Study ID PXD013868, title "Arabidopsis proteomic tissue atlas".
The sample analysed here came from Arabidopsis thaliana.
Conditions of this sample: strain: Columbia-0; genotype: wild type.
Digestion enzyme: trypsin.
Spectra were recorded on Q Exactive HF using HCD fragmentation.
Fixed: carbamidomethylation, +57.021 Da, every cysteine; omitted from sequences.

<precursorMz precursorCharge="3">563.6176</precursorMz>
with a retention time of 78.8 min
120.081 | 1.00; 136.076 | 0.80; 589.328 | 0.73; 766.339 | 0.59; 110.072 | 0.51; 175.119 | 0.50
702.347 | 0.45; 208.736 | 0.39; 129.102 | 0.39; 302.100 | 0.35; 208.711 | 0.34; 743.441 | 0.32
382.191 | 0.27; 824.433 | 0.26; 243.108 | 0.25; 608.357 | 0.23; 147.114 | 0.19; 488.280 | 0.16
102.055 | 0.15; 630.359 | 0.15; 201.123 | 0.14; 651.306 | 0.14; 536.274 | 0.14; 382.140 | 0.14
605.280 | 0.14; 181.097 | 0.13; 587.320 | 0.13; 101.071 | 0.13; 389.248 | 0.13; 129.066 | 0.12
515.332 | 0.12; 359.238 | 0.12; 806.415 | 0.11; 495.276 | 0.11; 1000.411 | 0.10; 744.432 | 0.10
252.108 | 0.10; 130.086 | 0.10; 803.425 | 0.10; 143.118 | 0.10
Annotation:
  175.119 y1
  389.248 y3
  651.306 y5
  766.339 y6
  382.191 b3
  495.276 b4
  608.357 b5
  824.433 b7
  806.415 b7-18
  102.055 imm E
  110.072 imm H
Leading candidate: LMHLLSEVDDM[+15.9949]TLR
Confidence: confident, 99%
Molecular formula: C71H121N19O24S2
Monoisotopic mass: 1687.8273 Da
Share of listed intensity explained: 29%
Cleavages seen: 8 of 13
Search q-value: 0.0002
Order taken from the database: L1-H3, S6-E7, D10-M11, T12-L13